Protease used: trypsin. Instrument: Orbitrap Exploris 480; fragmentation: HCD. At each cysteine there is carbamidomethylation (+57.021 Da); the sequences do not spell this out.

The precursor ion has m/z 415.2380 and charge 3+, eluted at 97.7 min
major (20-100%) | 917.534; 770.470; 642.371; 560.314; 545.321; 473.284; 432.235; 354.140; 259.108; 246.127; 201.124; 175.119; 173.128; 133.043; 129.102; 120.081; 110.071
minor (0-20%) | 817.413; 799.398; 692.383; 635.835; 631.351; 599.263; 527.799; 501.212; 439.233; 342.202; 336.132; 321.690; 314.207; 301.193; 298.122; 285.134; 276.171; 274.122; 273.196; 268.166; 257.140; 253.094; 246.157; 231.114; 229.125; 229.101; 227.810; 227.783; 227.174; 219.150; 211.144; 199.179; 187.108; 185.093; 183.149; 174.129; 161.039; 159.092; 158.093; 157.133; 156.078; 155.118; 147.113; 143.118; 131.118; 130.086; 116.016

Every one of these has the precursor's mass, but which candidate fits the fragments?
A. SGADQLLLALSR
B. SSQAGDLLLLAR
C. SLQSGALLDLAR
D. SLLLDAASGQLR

D fits best.

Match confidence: near certain, 99%
Fragment ions: 560.314 [y5+], 173.128 [a2+], 175.119 [y1+], 201.124 [b2+], 473.284 [y4+], 817.413 [y8+], 174.129 [a2+ 13C], 631.351 [y6+], 158.093 [y1-NH3+], 799.398 [y8-H2O+], 314.207 [b3+], 342.202 [internal LLD]
Likely co-fragmented peptide: ICLTDHFKPLWAR (4+, m/z 414.97): 246.157 [y2+], 274.122 [b2+], 432.235 [y3+], 545.321 [y4+], 642.371 [y5+], 770.470 [y6+], 917.534 [y7+]